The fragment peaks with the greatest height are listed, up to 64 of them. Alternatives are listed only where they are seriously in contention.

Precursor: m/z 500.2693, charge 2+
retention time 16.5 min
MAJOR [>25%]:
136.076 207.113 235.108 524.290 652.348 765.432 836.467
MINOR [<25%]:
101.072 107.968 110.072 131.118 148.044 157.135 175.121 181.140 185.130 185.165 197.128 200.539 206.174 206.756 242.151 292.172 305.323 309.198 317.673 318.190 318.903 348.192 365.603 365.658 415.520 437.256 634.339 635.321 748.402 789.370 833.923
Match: YALQSQQR(+6)
ID confidence: 0.99
Monoisotopic mass: 998.5241 Da; Share of listed intensity explained: 86%; Precursor neutral mass: 998.524 Da
Peak identities:
* 101.072 = Imm-Q
* 136.076 = Imm-Y
* 157.135 = internal AL-CO
* 181.140 = y1
* 185.130 = internal AL
* 207.113 = a2
* 235.108 = b2
* 242.151 = internal LQ
* 292.172 = y2-NH3
* 309.198 = y2
* 317.673 = y5-H2O++
* 348.192 = b3
* 437.256 = y3
* 524.290 = y4
* 634.339 = y5-H2O
* 635.321 = y5-NH3
* 652.348 = y5
* 748.402 = y6-NH3
* 765.432 = y6
* 836.467 = y7

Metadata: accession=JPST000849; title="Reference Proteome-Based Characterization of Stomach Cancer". Sample from Homo sapiens. The sample: strain: MKN-74; material: cells; health: stomach cancer; fraction: fraction 7. Protein cleavage by trypsin. MS/MS on Q Exactive, fragmentation by HCD.